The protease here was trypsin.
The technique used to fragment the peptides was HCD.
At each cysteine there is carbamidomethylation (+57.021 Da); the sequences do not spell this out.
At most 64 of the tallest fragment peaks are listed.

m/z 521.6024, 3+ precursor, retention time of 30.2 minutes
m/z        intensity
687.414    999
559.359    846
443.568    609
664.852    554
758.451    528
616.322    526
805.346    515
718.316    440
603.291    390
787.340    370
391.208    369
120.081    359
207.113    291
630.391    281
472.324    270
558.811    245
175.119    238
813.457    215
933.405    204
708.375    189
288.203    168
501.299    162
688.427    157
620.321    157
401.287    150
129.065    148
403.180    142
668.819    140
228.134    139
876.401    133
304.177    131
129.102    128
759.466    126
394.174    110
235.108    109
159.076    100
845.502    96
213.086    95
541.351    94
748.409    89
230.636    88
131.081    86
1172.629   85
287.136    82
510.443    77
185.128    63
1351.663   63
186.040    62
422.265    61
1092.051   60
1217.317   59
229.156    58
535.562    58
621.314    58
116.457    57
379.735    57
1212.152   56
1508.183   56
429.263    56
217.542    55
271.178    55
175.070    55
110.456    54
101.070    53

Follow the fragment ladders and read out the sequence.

The precursor's neutral mass is 1561.785 Da, given m/z 521.6024 and charge 3+.

y series, C-terminal end first, starting from the mass of water plus a proton (19.018):
y1 175.119: +156.101 = R
y2 288.203: +113.084 = L/I
y3 401.287: +113.084 = L/I
y4 472.324: +71.037 = A
y5 559.359: +87.035 = S
y6 630.391: +71.032 = A
y7 687.414: +57.023 = G
y8 758.451: +71.037 = A
The last y ion falls 804.34 short of MH+, which corresponds to unidentified residues

b series | from N-terminus | start H+ (1.007):
b2 304.177: +303.170 = a mass that would fit F + R
b3 391.208: +87.031 = S
b5 603.291: +212.083 = a mass that would fit D + P
b6 718.316: +115.025 = D
b7 805.346: +87.030 = S
b? 933.405: +128.059 = a mass that would fit Q, or A + G

Putting the steps together: [303.170]S[212.083]DSAGASALLR. This is not a full sequence. Any L could be I.

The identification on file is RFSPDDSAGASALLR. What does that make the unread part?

Gap 303.170 -> RF (303.170)
Gap 212.083 -> PD (212.080)
Peptide mass: 1561.785 Da (calculated).

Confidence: firm, 99%
Identified fragments:
101.07	int(AG-CO)
120.08	immonium F
129.07	int(AG)
131.08	int(SA-CO)
159.08	int(SA)
175.12	y1
185.13	int(AL)
207.11	int(FS-CO)
213.09	int(PD)
235.11	int(FS)
271.18	y2-NH3
287.14	int(SAGA)
288.20	y2
304.18	b2
391.21	b3
394.17	b7-H2O(2+)
401.29	y3
403.18	b7(2+)
472.32	y4
541.35	y5-H2O
559.36	y5
603.29	b5
621.31	y13-H2O(2+)
630.39	y6
687.41	y7
718.32	b6
758.45	y8
787.34	b7-H2O
805.35	b7
933.41	b9